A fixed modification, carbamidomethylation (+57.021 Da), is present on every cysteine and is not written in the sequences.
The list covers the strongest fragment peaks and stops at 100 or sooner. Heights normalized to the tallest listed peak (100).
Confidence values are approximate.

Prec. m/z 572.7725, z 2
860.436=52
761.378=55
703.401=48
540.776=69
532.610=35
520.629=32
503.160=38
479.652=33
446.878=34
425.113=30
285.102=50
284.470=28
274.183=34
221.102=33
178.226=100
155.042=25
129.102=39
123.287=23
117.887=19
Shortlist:
* M(+15.99)HVLQCQGR - 0.90
Mass error: +2.4 ppm; Explained intensity: 33%; Order not shown by the fragments: M1-H2, L4-R9
Interpreted peaks:
540.776: prec-CH4SO 2+
761.378: y6
860.436: y7
285.102: b2
221.102: b2-CH4SO

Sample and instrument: The protein sample was treated with trypsin for digestion. Fragment spectra were generated by HCD and measured on Orbitrap Fusion Lumos.